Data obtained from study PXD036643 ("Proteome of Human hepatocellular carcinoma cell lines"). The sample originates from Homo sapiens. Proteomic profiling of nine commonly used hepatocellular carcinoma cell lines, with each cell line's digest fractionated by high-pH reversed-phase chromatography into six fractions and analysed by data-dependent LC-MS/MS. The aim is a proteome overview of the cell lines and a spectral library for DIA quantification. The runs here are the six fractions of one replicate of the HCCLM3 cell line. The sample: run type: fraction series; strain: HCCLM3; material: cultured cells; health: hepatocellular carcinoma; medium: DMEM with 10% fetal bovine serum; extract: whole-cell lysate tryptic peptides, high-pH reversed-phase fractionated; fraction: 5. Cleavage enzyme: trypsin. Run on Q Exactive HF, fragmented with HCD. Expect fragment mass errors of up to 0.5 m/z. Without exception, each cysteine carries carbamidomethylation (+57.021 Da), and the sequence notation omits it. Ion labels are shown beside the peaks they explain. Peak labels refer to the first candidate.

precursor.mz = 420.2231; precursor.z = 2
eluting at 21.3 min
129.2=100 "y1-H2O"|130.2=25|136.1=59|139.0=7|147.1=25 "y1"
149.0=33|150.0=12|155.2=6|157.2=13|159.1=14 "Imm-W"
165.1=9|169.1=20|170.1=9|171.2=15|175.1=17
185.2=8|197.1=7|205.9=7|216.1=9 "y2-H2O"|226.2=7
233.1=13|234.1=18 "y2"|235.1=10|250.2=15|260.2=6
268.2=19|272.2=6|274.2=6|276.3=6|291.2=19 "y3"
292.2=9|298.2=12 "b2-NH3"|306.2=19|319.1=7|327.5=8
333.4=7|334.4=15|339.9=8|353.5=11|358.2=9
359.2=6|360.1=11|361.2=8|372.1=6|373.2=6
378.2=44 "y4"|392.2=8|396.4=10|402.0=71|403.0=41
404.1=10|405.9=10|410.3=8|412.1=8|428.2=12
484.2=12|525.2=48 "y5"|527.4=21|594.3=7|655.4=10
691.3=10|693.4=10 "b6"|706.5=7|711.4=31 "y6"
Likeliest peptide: KWFSGSK (0.99)
Formula: C40H58N10O10; Intensity explained: 32%; Bond coverage: 6 of 6; From protein: Trafficking protein particle complex subunit 8 (TRAPPC8, Q9Y2L5); Protein's organism: Homo sapiens; Residues whose order the peaks leave open: none